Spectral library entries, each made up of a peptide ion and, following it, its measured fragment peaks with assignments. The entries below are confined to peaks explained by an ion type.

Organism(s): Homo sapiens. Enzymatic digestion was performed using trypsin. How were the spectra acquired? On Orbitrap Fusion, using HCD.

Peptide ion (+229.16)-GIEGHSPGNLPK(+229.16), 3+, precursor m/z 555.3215
155.081 9 internal PG
230.169 23 tag ion
237.168 4 y(2)^2
269.123 31 internal PGN
287.191 4 b(1)
356.154 5 internal SPGN
362.201 17 b(5)^2
372.280 6 a(2)
376.274 19 y(1)
382.208 5 internal PGNL
396.713 3 b(6)-H2O^2
400.276 6 b(2)
405.717 15 b(6)^2
454.245 3 b(7)^2
473.327 100 y(2)
529.318 16 b(3)
530.771 7 b(9)-H2O^2
539.777 6 b(9)^2
695.403 14 a(5)
700.452 4 y(4)
723.397 15 b(5)
757.476 10 y(5)
782.435 8 a(6)
810.428 13 b(6)
854.529 13 y(6)
Probability correct: 99%

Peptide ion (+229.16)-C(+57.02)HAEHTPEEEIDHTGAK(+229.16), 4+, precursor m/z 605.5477
199.107 12 internal TP
221.102 17 internal HT-H2O
227.103 21 internal PE
230.169 27 tag ion
239.113 19 internal HT
264.133 18 b(2)^2
299.652 14 b(3)^2
356.143 20 internal PEE
362.718 19 y(5)-H2O^2
364.172 14 b(4)^2
376.274 30 y(1)
390.200 20 b(1)
432.701 35 b(5)^2
447.312 18 y(2)
474.220 23 b(6)-H2O^2
483.227 12 b(6)^2
485.187 29 internal PEEE
504.333 100 y(3)
527.257 33 b(2)
598.294 40 b(3)
699.342 17 a(4)
713.301 14 internal PEEEID
716.309 13 b(10)-H2O^2
718.861 17 y(11)-H2O^2
725.310 14 b(10)^2
727.338 88 b(4)
727.870 30 y(11)^2
742.445 21 y(5)
830.367 19 b(12)-H2O^2
857.466 20 y(6)
864.394 16 b(5)
Probability correct: 99%

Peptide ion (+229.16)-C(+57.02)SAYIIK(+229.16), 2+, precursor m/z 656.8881
136.076 7 immonium Y
230.169 100 tag ion
362.205 18 a(1)
376.273 77 y(1)
390.199 36 b(1)
449.235 8 a(2)
477.229 15 b(2)
489.359 29 y(2)
602.440 16 y(3)
647.884 12 precursor-H2O^2
683.334 16 a(4)
711.334 36 b(4)
824.415 57 b(5)
836.541 14 y(5)
923.573 22 y(6)
937.499 22 b(6)
Probability correct: 98%

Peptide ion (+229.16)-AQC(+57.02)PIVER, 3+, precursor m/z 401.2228
133.043 71 immonium C(cam)
158.092 7 y(1)-NH3
175.118 71 y(1)
183.149 45 internal PI-CO
201.121 7 internal VE-CO
211.143 18 internal PI
229.119 9 internal VE
230.169 28 tag ion
273.211 18 a(1)
287.132 13 y(2)-NH3
301.206 76 b(1)
304.160 18 y(2)
386.202 8 y(3)-NH3
403.229 79 y(3)
429.265 100 b(2)
516.313 34 y(4)
561.300 40 a(3)
572.274 5 b(3)-NH3
589.294 43 b(3)
596.344 6 y(5)-NH3
613.366 59 y(5)
Probability correct: 99%

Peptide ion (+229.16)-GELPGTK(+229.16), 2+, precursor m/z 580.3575
230.170 100 tag ion
287.191 9 b(1)
376.275 35 y(1)
388.241 14 a(2)
416.234 62 b(2)
501.324 24 a(3)
529.317 43 b(3)
534.344 7 y(3)
631.397 71 y(4)
683.392 6 b(5)
744.478 7 y(5)
784.436 6 b(6)
Probability correct: 99%